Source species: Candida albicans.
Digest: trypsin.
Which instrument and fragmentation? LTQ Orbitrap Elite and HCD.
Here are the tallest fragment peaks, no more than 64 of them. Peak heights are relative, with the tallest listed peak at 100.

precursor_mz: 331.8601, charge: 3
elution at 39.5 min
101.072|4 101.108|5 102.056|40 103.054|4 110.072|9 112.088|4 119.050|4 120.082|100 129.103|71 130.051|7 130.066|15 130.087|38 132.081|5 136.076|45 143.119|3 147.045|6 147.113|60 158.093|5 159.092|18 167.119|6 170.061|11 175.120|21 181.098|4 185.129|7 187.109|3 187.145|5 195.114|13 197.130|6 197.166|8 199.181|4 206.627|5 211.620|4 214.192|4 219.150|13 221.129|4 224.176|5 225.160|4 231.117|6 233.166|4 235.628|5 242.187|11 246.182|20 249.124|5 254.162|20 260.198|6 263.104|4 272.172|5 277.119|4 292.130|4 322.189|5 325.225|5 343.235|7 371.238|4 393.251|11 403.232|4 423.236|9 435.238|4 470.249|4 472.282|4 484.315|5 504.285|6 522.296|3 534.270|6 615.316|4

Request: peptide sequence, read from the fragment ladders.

The precursor ion at m/z 331.8601 carries charge 3+, so its neutral mass is 992.558 Da.

Take water plus a proton (19.018) as the start and read the y series from the C-terminus:
y1 147.113: +128.095 = K
y2 246.182: +99.069 = V
y3 393.251: +147.069 = F
y4 522.296: +129.045 = E
Step from the last y ion to MH+: 471.27 = a gap of unknown composition

Start at 1.007 (a proton) and follow the b series from the N-terminus:
b2 242.187: +241.180 = possibly K + L/I (order not shown)
b3 343.235: +101.048 = T
b4 472.282: +129.047 = E

The steps fix (241.180 Da)TEEFVK, where a mass stands for residues that they leave open.

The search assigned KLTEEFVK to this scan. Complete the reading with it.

- KL: calculated 241.179, observed 241.180
Peptide mass: 992.554 Da (calculated).

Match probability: 99%
Fragment ions:
ion	m/z
a1	101.108
immonium E	102.056
immonium F	120.082
y1-H2O	129.103
y1-NH3	130.087
y1	147.113
y3++	197.130
a2	214.192
b2-H2O	224.176
b2-NH3	225.160
b2	242.187
y2	246.182
b3-H2O	325.225
b3	343.235
y3	393.251
b4	472.282
y4-H2O	504.285
y4	522.296